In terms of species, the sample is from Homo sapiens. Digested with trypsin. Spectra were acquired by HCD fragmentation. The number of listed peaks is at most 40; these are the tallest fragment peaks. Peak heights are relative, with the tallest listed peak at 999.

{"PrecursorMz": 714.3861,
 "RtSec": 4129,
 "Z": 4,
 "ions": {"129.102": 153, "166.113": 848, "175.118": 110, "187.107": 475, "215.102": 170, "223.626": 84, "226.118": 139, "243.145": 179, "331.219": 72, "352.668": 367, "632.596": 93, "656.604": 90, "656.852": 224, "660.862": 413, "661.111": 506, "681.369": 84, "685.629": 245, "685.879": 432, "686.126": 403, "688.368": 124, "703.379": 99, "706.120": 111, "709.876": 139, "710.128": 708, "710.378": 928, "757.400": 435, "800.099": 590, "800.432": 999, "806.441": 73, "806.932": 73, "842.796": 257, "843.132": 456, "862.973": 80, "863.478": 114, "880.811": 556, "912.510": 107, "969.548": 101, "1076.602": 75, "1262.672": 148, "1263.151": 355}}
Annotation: 175.12 (y1 +R); 331.22 (y2 +R); 166.11 (y2²⁺); 223.63 (y3²⁺ +D); 352.67 (y5²⁺ +EE); 757.40 (y18³⁺); 800.10 (y19³⁺ +K); 842.80 (y20³⁺ +K); 880.81 (y21³⁺ +N); 660.86 (y21⁴⁺); 685.63 (y22⁴⁺ +V); 215.10 (b2 +DV); 806.44 (b13²⁺); 862.97 (b14²⁺ +L); 912.51 (b15²⁺ +V); 800.43 (y13-H2O²⁺); 187.11 (a2); 709.88 (prec-H2O⁴⁺); 710.13 (prec-NH3⁴⁺); 243.15 (int NK); 661.11 (y21⁴⁺ iso1); 685.88 (y22⁴⁺ iso1); 686.13 (y22⁴⁺ iso2); 710.38 (prec-NH3⁴⁺ iso1); 843.13 (y20³⁺ iso1); 863.48 (b14²⁺ iso1)
Candidate: DVNKKFSVRYFLNLVLVDEEDRR
Chance of being right: 99%
Molecular formula: C128H204N36O38 | Monoisotopic mass: 2853.5137 Da | Mass error: +0.5 ppm | Explained intensity: 84% | Bond coverage: 12 of 22 | Protein match: Vacuolar protein sorting-associated protein 26A (VPS26A, O75436) | Organism: Homo sapiens | Precursor neutral mass: 2853.515 Da | Residues whose order the peaks leave open: F6-N13, L16-D18